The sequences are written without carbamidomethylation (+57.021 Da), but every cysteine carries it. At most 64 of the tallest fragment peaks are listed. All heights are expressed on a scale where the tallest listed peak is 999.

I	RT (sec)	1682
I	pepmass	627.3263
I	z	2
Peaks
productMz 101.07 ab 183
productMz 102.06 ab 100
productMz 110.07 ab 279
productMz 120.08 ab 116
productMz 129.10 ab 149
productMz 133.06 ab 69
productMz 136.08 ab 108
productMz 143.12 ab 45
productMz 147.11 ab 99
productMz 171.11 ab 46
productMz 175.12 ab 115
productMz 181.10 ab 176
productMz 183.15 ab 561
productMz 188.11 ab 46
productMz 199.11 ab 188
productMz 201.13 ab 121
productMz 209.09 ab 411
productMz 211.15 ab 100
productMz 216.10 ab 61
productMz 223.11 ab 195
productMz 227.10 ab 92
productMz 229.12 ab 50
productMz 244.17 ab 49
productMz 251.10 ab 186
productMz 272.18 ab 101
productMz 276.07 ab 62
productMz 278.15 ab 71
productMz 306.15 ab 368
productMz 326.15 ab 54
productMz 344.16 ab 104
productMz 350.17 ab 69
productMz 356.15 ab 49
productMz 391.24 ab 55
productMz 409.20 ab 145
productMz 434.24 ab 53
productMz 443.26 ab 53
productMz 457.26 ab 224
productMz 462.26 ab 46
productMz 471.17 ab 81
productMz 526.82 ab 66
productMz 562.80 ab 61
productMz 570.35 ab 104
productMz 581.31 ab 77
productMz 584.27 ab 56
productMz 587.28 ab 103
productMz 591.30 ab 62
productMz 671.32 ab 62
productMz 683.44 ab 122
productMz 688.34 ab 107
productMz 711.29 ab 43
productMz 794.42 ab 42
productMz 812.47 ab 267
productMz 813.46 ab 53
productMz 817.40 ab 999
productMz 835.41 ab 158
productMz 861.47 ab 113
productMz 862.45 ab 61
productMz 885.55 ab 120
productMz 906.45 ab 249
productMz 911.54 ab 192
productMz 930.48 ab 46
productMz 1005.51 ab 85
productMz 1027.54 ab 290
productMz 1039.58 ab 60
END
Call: EPPLPEEDLSK (very strong)
PTMs: none
Chemical formula: C55H88N12O21
Mass error: +15.4 ppm
Intensity explained: 36%
Bonds covered: 6 of 10
Source protein: Eukaryotic translation initiation factor 3 subunit H (EIF3H, O15372)
Protein positions: 293-303
Species: Homo sapiens
Measured neutral mass: 1252.638 Da
Specificity: one end was not made by the enzyme
Order not fixed by the main ion series: P3-L4, P5-E6, D8-S10
Labelled peaks: y1 = 147.11 | y4 = 462.26 | y5 = 591.30 | y7 = 817.40 | y7^2 = 409.20 | y9 = 1027.54 | y10^2 = 562.80 | b2 = 227.10 | y1-H2O = 129.10 | b2-H2O = 209.09 | b3-H2O = 306.15 | a1 = 102.06 | a2 = 199.11 | internal-PEE = 356.15 | internal-PEEDL = 584.27

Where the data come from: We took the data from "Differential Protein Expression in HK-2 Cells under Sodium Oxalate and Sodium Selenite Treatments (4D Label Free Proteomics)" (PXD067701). The sample analysed here came from Homo sapiens. The sample: strain: HK-2; material: cells; treatment: sodium oxalate. Digest: trypsin. Acquired on Q Exactive with HCD.